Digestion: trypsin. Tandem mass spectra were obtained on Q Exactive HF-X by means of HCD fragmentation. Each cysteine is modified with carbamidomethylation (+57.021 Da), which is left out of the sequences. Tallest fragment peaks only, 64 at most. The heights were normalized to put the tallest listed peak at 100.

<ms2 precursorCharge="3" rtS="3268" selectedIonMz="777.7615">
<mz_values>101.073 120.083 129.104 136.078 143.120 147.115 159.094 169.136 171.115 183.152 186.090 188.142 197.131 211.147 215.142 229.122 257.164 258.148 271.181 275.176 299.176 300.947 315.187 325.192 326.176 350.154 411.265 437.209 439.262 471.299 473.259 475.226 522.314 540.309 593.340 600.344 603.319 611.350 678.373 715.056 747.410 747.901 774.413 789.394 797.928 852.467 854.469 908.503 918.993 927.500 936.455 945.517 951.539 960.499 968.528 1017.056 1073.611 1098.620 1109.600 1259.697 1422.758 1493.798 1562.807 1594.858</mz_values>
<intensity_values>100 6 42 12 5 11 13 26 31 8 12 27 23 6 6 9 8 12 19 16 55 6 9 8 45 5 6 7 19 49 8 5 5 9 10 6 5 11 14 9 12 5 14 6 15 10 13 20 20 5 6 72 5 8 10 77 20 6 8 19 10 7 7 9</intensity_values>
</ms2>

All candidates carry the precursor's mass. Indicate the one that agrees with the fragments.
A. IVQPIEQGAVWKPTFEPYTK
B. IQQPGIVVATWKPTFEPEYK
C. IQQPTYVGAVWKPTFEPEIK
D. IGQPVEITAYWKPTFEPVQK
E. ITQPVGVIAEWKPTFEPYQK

Answer: D, IGQPVEITAYWKPTFEPVQK. b and y ions with a match: 2 for A, 2 for B, 3 for C, 20 for D and 4 for E.

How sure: 99%
Assignments: imm Q at 101.073; y17^2 at 1017.056; y8 at 945.517; b3 at 299.176; y4 at 471.299; int PVE at 326.176; y1-H2O at 129.104; b2 at 171.115; int PV-CO at 169.136; int PV at 197.131; y15^2 at 918.993; y9 at 1073.611; int PVEI at 439.262; a3 at 271.181; y10 at 1259.697; y2 at 275.176; y13^2 at 797.928; y17^3 at 678.373; imm W at 159.094; y14^2 at 854.469; imm Y at 136.078; y6 at 747.410; int GQ at 186.090; y2-NH3 at 258.148; int PVEITA at 611.350; y1 at 147.115; y11 at 1422.758; y16^2 at 968.528; int WK at 315.187; y13 at 1594.858; int PVEIT at 540.309; int VE at 229.122; y2-H2O at 257.164; y8^2 at 473.259; y19^2 at 1109.600; int QPV at 325.192; y12 at 1493.798; y5 at 600.344; int IT at 215.142; imm F at 120.083; y8-H2O at 927.500; a2 at 143.120; int PTFE at 475.226; int YW at 350.154